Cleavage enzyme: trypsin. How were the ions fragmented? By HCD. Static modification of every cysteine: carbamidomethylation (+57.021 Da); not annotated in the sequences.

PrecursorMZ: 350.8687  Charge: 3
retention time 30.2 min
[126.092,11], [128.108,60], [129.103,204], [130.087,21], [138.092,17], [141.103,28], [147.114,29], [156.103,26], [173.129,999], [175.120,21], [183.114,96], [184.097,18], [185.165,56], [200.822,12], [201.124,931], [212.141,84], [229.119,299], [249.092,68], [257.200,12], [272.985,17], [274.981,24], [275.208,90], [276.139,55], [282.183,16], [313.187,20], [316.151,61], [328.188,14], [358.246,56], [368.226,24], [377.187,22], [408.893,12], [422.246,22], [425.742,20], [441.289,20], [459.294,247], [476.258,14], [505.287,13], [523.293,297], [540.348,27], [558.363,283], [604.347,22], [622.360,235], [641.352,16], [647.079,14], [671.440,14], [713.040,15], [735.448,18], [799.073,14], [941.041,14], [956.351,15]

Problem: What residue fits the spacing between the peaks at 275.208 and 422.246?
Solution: Delta = 147.038; match: methionine (M) with oxidation (residue mass 147.035).

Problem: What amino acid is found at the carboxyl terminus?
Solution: Lysine (K)

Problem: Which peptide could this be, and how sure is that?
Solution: SLDLVTM[+15.9949]KK
Confidence in the match: very high, 99%

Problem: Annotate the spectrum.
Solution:
a2+ 173.129
b2+ 201.124
internal LD 229.119
y4+ 523.293
y5-CH4SO+ 558.363
y4-CH4SO+ 459.294
y5+ 622.360
y1-H2O+ 129.103
b2-H2O+ 183.114
y2+ 275.208
internal TM[+15.9949] 249.092
b3+ 316.151
y3-CH4SO+ 358.246
internal M[+15.9949]K 276.139
y1+ 147.114
y6++ 368.226
internal TM[+15.9949]K 377.187
y5-H2O+ 604.347
y3+ 422.246
y1-NH3+ 130.087
y7++ 425.742
y6+ 735.448
internal DLV 328.188
internal VTM[+15.9949]K 476.258
y4-H2O+ 505.287
y2-H2O+ 257.200

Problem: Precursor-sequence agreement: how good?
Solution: Calculated m/z: 350.8670; error: +4.9 ppm.

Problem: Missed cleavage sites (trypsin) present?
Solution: The sequence shows 1: after K8.